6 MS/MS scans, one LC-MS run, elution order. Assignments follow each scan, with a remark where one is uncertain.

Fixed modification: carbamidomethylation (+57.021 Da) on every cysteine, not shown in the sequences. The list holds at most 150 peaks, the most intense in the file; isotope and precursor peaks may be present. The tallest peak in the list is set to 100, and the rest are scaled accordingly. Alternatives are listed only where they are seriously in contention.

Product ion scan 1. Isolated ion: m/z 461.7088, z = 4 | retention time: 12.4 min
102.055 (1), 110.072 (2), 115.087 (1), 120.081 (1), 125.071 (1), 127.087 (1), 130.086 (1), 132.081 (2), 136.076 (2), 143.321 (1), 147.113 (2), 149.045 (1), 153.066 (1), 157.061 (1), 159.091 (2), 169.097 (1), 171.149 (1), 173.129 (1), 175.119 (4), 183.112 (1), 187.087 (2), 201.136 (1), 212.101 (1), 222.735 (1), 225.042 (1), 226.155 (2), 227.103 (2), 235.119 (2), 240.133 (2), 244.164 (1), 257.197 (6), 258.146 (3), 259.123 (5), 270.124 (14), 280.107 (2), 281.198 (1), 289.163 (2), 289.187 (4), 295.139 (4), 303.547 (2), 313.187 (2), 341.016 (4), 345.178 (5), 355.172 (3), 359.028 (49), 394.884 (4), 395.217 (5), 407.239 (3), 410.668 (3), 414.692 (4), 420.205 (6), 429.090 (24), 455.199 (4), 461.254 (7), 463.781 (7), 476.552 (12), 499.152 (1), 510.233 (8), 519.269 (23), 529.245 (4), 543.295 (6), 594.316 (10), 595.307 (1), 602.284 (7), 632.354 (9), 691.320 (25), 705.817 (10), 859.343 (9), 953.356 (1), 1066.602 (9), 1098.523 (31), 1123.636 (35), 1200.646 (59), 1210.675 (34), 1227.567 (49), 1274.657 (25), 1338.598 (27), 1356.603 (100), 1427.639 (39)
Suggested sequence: EWTAEENRHGDVMNR - 0.99
Calculated monoisotopic mass: 1842.8067 Da
Share of listed intensity explained: 46%
Protein's organism: Chlamydomonas reinhardtii
Matched peaks:
* 102.06 = a1
* 110.07 = immonium H
* 159.09 = immonium W
* 175.12 = y1
* 289.16 = y2
* 414.69 = y7(2+)
* 420.21 = y3
* 476.55 = y12(3+)
* 510.23 = y13(3+)
* 519.27 = y4
* 691.32 = y6
* 705.82 = y12-NH3(2+)
* 1098.52 = y9
* 1227.57 = y10
* 1338.60 = y11-H2O
* 1356.60 = y11
* 1427.64 = y12

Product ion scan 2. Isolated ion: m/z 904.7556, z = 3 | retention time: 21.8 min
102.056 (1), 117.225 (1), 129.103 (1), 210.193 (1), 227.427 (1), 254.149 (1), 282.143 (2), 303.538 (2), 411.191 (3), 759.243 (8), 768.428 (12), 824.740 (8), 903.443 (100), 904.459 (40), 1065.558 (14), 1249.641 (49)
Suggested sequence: (-17.03)-QGLETSASGSSSAETSPSPAEPTAAPSPK - 0.60
Matched peaks:
* 102.06 = immonium E
* 129.10 = y1-H2O
* 254.15 = a3
* 282.14 = b3
* 411.19 = b4
* 768.43 = y8
* 1065.56 = y11
* 1249.64 = y13

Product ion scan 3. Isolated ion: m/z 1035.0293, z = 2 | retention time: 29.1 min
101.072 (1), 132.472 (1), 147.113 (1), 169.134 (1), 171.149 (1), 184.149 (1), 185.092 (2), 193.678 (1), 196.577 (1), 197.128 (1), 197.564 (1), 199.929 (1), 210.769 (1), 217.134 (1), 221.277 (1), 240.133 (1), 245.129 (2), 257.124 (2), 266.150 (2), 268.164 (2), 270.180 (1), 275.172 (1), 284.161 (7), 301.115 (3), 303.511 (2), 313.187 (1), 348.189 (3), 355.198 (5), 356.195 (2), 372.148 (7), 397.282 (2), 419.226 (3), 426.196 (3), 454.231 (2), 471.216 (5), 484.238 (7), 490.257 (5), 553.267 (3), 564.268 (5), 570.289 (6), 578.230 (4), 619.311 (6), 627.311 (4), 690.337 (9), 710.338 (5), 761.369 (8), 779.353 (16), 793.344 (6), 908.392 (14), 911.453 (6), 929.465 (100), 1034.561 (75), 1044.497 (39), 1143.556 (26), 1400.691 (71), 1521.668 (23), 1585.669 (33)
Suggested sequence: VVAGQDVGTVVDPAAAEAAGGSK - 0.99
Calculated monoisotopic mass: 2068.0437 Da
Share of listed intensity explained: 56%
Protein's organism: Chlamydomonas reinhardtii
Matched peaks:
* 101.07 = immonium Q
* 147.11 = y1
* 171.15 = a2
* 240.13 = int. PAA
* 257.12 = int. AGQ
* 270.18 = b3
* 301.12 = int. GQD
* 348.19 = y4
* 356.20 = int. VAGQ
* 372.15 = int. AGQD
* 419.23 = y5
* 490.26 = y6
* 553.27 = b6-NH3
* 570.29 = b6
* 619.31 = y7
* 690.34 = y8
* 761.37 = y9
* 911.45 = y11-H2O
* 929.47 = y11
* 1044.50 = y12
* 1143.56 = y13
* 1400.69 = y16
Likely co-fragmented peptide: SPVAEPFAM(+15.99)DVESQSSDGAK, 2+, precursor 1034.46. Ions: b2 185.09, y3 275.17, b3 284.16, b4 355.20, b5 484.24, y8 779.35, y9 908.39

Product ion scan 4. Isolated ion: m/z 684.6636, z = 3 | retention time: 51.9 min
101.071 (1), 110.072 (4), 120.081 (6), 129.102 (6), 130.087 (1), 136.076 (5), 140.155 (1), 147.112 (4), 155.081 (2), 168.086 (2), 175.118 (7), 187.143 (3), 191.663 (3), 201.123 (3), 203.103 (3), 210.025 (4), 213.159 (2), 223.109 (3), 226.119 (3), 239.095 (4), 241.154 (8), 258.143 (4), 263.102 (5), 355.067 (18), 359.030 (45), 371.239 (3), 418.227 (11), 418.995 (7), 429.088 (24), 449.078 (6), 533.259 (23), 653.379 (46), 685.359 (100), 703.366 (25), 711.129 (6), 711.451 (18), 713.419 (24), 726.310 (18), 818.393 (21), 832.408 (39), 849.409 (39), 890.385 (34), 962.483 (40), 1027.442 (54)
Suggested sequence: KNYGDLSALEEEGLDAAEK - 0.90
Calculated monoisotopic mass: 2050.9695 Da
Share of listed intensity explained: 30%
Protein's organism: Chlamydomonas reinhardtii
Matched peaks:
* 129.10 = y1-H2O
* 130.09 = y1-NH3
* 136.08 = immonium Y
* 147.11 = y1
* 223.11 = b4-H2O(2+)
* 226.12 = b2-NH3
* 258.14 = y2-H2O
* 418.23 = y4
* 533.26 = y5
* 703.37 = y7
* 832.41 = y8
* 849.41 = b8
* 962.48 = b9

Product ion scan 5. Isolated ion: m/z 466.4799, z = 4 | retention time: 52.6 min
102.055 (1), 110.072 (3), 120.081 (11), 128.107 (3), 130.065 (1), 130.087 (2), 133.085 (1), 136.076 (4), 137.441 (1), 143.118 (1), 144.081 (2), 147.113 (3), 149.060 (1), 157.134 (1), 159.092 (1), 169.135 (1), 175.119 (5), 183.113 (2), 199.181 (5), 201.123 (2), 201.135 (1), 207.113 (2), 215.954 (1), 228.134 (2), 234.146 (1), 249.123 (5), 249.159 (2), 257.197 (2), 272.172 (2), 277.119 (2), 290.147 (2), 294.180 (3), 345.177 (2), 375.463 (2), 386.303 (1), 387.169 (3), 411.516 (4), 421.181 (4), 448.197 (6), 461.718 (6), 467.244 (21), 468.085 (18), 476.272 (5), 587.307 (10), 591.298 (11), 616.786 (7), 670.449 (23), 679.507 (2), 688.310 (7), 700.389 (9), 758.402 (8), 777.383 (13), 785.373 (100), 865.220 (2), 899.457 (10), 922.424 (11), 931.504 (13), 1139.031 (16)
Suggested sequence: ILFEQFYHPNFHDR - 0.90
Calculated monoisotopic mass: 1861.8900 Da
Share of listed intensity explained: 45%
Matched peaks:
* 102.06 = immonium E
* 110.07 = immonium H
* 120.08 = immonium F
* 136.08 = immonium Y
* 175.12 = y1
* 199.18 = a2
* 249.12 = int. FE-CO
* 277.12 = int. FE
* 290.15 = y2
* 448.20 = int. FYH
* 461.72 = y7(2+)
* 616.79 = y9(2+)
* 688.31 = y5
* 785.37 = y6
* 922.42 = y7

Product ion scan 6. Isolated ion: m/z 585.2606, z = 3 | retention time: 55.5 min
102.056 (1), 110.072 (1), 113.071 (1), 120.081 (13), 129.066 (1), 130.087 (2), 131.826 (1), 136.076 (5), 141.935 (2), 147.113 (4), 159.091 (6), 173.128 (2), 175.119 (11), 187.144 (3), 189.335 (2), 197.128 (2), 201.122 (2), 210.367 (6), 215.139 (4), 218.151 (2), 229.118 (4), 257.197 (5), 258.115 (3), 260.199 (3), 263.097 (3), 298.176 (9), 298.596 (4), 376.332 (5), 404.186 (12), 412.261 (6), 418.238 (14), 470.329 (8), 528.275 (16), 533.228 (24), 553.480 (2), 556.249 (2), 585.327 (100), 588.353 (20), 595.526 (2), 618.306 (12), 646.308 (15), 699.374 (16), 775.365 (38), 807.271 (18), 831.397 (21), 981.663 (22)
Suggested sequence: TCLEEQFAELEGGDR - 0.85
Calculated monoisotopic mass: 1752.7625 Da
Share of listed intensity explained: 26%
Protein's organism: Chlamydomonas reinhardtii
Matched peaks:
* 102.06 = immonium E
* 120.08 = immonium F
* 175.12 = y1
* 258.12 = y5-H2O(2+)
* 404.19 = y4
* 533.23 = y5
* 646.31 = y6
* 775.37 = y7

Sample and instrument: Organism of origin: Chlamydomonas reinhardtii. Sample conditions: material: cells, membrane-enriched pellet; treatment: UV-B; time: 16 h; medium: High Salt Medium. Digestion was done with trypsin. Data acquired on Q Exactive HF.